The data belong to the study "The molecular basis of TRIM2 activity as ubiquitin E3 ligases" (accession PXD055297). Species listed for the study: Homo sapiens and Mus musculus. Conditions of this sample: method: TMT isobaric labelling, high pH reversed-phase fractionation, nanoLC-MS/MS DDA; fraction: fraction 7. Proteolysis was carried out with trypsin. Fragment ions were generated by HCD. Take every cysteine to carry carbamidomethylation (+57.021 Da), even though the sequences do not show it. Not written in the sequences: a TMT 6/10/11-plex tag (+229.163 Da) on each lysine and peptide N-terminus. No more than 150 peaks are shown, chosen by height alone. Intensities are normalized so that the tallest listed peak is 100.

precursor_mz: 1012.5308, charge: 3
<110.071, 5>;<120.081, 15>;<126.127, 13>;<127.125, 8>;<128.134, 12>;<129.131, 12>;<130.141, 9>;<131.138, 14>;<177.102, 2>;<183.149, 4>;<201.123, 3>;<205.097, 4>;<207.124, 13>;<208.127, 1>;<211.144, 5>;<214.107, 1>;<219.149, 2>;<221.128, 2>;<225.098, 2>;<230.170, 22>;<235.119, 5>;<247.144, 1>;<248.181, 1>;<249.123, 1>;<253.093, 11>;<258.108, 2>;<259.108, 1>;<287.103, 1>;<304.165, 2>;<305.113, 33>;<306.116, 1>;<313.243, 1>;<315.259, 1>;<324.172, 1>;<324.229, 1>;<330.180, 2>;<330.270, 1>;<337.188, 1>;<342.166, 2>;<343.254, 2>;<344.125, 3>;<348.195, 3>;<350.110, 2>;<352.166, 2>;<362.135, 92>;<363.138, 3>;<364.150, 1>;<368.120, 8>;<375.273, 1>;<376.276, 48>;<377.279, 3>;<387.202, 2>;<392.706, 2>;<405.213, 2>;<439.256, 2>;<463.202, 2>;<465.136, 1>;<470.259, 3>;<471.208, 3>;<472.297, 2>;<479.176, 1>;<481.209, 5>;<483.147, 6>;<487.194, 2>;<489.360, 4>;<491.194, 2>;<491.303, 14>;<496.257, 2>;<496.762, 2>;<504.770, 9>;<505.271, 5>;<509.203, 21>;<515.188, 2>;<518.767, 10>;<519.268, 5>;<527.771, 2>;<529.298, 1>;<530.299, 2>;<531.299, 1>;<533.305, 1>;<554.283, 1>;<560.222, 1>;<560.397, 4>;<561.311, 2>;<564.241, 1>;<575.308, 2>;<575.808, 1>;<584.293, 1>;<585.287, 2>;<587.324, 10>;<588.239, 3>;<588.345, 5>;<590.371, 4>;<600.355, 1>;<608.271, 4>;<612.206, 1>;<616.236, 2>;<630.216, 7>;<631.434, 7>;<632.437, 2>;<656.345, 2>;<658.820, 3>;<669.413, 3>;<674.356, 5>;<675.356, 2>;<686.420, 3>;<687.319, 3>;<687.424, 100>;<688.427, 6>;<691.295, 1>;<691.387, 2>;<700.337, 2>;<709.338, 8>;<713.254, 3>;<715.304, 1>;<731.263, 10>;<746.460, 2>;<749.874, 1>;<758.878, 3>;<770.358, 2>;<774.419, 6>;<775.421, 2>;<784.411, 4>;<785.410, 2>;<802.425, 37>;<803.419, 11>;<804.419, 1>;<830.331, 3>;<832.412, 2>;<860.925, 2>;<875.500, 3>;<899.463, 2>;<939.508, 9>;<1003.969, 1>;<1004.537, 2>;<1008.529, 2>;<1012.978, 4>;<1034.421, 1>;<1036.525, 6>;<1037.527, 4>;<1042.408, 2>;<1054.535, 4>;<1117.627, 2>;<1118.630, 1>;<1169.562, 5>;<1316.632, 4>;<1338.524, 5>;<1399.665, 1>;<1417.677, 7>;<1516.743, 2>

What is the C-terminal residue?
It is lysine (K).

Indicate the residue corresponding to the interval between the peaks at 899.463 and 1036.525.
The observed gap, 137.062, agrees with the residue mass of histidine (H), 137.059.

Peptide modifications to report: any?
No, there is none to report.

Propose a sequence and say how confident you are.
IEDSQPHIPLIDDTDLEEDAALK
Chance of being right: 0.99

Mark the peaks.
376.276 is y1, 230.170 is whole tag, 131.138 is reporter ion, 126.127 is reporter ion, 129.131 is reporter ion, 128.134 is reporter ion, 518.767 is b7 2+, 587.324 is b3, 130.141 is reporter ion, 127.125 is reporter ion, 631.434 is y4, 1036.525 is b7, 674.356 is b4, 110.071 is immonium H, 519.268 is b7 2+ 13C, 489.360 is y2, 784.411 is b5-H2O, 1037.527 is b7 13C, 560.397 is y3, 377.279 is y1 13C, 875.500 is y6, 746.460 is y5, 1008.529 is a7, 472.297 is b2, 1004.537 is y7, 785.410 is b5-H2O 13C, 439.256 is internal PLID, 632.437 is y4 13C, 258.108 is internal DAA, 675.356 is b4 13C, 656.345 is b4-H2O, 343.254 is b1, 899.463 is b6, 1117.627 is y8, 575.308 is b8 2+, 324.229 is internal IPL, 554.283 is internal PLIDD, 315.259 is a1, 575.808 is b8 2+ 13C, 1118.630 is y8 13C

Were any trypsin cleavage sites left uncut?
It has none.